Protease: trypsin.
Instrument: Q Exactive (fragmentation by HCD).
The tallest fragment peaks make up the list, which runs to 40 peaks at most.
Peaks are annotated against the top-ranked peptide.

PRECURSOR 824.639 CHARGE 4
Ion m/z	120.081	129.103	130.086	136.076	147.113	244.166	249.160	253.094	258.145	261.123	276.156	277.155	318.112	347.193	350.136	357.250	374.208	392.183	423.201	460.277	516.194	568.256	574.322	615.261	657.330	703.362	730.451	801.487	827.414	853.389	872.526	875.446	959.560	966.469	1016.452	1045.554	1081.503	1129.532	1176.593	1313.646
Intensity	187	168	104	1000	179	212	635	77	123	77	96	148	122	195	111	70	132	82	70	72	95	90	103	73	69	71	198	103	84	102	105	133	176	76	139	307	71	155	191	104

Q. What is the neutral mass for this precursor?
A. 3294.527 Da, which is the difference m/z − 1.00728 multiplied by 4.

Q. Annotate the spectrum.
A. y(1) at 147.11, y(2) at 276.16, y(3) at 347.19, y(4) at 460.28, y(5) at 574.32, y(6) at 703.36, y(8) at 875.45, y(10) at 1045.55, y(11) at 1176.59, y(12) at 1313.65, y(12)²⁺ at 657.33, b(2) at 277.16, b(3) at 392.18, b(9) at 1016.45, b(10) at 1129.53, y(1)-H2O at 129.10, y(1)-NH3 at 130.09, y(2)-H2O at 258.15, a(2) at 249.16, int. HD at 253.09, int. DAM at 318.11, int. YDA at 350.14, int. LHDG at 423.20, imm F at 120.08, imm Y at 136.08

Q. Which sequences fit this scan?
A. IYDAMLHDGLIDSFNNYHMGITAENIAEK (secure, 99%)

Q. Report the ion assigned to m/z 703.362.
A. The peak at m/z 703.362 comes from y(6), that is, the last 6 residues (ENIAEK), charge 1+.